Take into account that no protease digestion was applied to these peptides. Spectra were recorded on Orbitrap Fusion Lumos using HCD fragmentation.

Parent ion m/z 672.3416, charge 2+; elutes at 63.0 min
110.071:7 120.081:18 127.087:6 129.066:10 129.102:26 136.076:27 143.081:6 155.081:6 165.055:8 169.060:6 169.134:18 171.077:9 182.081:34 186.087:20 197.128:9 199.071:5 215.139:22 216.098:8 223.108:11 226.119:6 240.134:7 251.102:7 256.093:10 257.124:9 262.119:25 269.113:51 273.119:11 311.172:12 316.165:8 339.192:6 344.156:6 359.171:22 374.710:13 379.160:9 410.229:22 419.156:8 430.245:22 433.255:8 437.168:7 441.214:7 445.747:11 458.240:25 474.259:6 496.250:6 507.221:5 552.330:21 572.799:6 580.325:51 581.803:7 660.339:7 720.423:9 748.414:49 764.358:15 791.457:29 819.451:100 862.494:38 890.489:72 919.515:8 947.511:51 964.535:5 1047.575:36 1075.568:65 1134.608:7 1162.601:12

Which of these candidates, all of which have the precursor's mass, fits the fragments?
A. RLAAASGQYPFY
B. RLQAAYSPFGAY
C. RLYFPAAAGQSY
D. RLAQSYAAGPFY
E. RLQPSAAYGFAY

Candidate C: RLYFPAAAGQSY. Matched b and y ions by option: 3 for A, 3 for B, 16 for C, 3 for D and 3 for E.

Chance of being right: 99%
Interpreted peaks:
120.08,imm. F
129.07,AG internal
136.08,imm. Y
143.08,AA internal
182.08,y1
186.09,GQ internal
216.10,QS internal
240.13,PAA internal
251.10,y2-H2O
257.12,AGQ internal
269.11,y2
273.12,GQS internal
311.17,PAAA internal
316.17,FPA internal
344.16,AGQS internal
374.71,b6++
379.16,y3-H2O
410.23,b7++
433.26,b3
437.17,y4-NH3
445.75,b8++
474.26,b9++
496.25,PAAAGQ internal
507.22,y5-H2O
552.33,a4
572.80,b11-H2O++
580.33,b4
581.80,b11++
720.42,a6
748.41,b6
764.36,y8
791.46,a7
819.45,b7
862.49,a8
890.49,b8
919.52,a9
947.51,b9
1047.58,a10
1075.57,b10
1134.61,a11
1162.60,b11